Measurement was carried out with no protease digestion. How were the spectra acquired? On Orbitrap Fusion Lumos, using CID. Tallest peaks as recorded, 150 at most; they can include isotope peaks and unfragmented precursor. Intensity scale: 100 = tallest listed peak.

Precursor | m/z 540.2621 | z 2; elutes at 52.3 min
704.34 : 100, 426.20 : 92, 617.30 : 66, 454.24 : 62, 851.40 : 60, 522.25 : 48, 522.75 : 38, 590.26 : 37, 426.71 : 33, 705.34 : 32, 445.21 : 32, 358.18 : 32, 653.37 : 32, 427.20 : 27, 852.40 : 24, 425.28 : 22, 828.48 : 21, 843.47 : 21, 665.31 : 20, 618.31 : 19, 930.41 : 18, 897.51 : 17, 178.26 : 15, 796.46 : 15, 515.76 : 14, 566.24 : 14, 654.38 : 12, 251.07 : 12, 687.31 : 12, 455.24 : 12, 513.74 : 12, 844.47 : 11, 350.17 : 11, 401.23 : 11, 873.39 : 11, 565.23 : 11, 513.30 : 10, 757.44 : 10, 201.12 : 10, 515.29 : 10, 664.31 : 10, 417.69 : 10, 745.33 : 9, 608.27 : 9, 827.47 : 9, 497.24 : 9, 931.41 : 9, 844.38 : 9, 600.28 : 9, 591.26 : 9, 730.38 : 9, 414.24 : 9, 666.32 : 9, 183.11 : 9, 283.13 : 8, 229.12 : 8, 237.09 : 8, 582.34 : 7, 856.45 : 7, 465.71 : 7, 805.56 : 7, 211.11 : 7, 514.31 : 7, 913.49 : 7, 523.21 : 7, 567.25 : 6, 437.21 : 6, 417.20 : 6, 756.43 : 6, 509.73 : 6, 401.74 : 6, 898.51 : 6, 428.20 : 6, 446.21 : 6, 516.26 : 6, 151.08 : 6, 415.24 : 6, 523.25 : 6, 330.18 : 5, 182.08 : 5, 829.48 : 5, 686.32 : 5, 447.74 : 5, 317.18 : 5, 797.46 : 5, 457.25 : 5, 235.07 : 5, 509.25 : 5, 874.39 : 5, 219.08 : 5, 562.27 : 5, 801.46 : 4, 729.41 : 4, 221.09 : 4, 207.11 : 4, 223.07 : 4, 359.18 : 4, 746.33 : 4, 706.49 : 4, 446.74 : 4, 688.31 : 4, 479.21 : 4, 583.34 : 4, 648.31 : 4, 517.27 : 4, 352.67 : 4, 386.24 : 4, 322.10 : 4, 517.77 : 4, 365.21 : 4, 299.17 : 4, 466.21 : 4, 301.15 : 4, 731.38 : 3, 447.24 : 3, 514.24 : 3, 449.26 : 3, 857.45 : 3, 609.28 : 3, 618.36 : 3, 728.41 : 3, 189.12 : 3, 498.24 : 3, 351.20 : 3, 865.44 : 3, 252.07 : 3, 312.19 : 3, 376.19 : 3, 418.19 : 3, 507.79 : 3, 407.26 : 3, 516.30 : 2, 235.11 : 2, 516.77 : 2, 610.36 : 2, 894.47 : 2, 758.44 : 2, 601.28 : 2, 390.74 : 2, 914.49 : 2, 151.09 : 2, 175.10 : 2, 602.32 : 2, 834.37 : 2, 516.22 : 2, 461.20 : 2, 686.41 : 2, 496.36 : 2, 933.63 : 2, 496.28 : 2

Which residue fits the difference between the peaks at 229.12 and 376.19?
The gap comes to 147.07. The residue that fits is phenylalanine (F), residue mass 147.07.

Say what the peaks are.
y2 +GL (189.12); y3 +Q (317.18); y4 +H (454.24); y5 +Y (617.30); y6 +S (704.34); y6++ (352.67); y7 +F (851.40); y7++ (426.20); b2 +EV (229.12); b3 +F (376.19); y3-H2O (299.17); y4-NH3 (437.21); y5-NH3 (600.28); y6-H2O (686.32); y6-NH3 (687.31); y7-NH3 (834.37); y7-H2O++ (417.20); y7-NH3++ (417.69); b2-H2O (211.11); b3-H2O (358.18); b4-H2O (445.21); b5-H2O (608.27); b6-H2O (745.33); b7-H2O (873.39); b8-H2O (930.41); b8-H2O++ (465.71); a2 (201.12); int FS-CO (207.11); int FS (235.11); int VFSY (497.24); int SYHQ (516.22); b3-H2O iso1 (359.18); y7-NH3++ iso1 (418.19); y7++ iso1 (426.71); b4-H2O iso1 (446.21); y4 iso1 (455.24); b8-H2O++ iso1 (466.21); int VFSY iso1 (498.24); y5-NH3 iso1 (601.28); b5-H2O iso1 (609.28); y5 iso1 (618.31); y6-NH3 iso1 (688.31); y6 iso1 (705.34); b6-H2O iso1 (746.33); y7 iso1 (852.40); b7-H2O iso1 (874.39); b8-H2O iso1 (931.41)

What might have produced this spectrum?
EVFSYHQGL
Reliability: confident

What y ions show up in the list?
y2, y3, y4, y5, y6 and y7.

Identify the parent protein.
Phenylalanine--tRNA ligase alpha subunit (FARSA, Q9Y285), residues 418 to 426.